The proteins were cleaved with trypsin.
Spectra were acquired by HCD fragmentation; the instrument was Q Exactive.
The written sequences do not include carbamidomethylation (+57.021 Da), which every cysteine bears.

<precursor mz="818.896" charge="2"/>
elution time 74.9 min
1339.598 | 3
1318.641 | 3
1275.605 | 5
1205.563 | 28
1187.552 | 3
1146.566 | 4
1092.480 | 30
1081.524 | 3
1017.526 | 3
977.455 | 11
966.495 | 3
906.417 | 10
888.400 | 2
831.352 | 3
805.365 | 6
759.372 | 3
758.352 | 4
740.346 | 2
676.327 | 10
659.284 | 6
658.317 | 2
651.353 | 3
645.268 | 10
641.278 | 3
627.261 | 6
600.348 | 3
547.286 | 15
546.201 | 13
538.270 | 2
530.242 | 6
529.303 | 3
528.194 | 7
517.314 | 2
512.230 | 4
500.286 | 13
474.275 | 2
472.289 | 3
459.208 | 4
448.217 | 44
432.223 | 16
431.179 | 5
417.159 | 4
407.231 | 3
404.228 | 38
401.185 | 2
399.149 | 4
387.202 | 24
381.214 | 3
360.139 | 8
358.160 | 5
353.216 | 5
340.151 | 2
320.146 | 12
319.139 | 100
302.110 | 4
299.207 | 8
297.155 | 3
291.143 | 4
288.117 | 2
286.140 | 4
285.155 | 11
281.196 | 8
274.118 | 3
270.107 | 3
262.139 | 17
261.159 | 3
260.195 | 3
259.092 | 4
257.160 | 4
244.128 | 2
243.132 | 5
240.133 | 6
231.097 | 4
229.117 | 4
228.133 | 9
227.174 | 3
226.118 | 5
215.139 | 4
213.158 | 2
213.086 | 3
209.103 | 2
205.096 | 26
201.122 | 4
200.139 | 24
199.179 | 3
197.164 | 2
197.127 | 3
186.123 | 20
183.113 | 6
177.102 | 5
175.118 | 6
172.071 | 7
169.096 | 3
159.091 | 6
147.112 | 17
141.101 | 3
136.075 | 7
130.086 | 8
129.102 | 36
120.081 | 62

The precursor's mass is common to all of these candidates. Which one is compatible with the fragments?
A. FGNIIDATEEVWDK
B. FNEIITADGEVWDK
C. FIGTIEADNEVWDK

FGNIIDATEEVWDK, option A.

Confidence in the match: 99%
Annotation: F immonium = 120.081, y1-H2O = 129.102, y1-NH3 = 130.086, y1 = 147.112, W immonium = 159.091, int. GN = 172.071, a2 = 177.102, int. II-CO = 199.179, int. NI-CO = 200.139, int. ID-CO = 201.122, b2 = 205.096, int. TE-H2O = 213.086, int. II = 227.174, int. NI = 228.133, int. ID = 229.117, int. TE = 231.097, y2-H2O = 244.128, int. EE = 259.092, y2 = 262.139, int. DAT-H2O = 270.107, int. GNI = 285.155, int. DAT = 288.117, a3 = 291.143, b3-NH3 = 302.110, b3 = 319.139, int. EEV-H2O = 340.151, int. EEV = 358.160, int. TEE = 360.139, a4 = 404.228, int. DATE = 417.159, int. ATEE = 431.179, b4 = 432.223, y3 = 448.217, int. TEEV = 459.208, y4 = 547.286, y5-H2O = 658.317, y5 = 676.327, y6 = 805.365, y7-H2O = 888.400, y7 = 906.417, y8 = 977.455, y9 = 1092.480, y10-H2O = 1187.552, y10 = 1205.563, y11 = 1318.641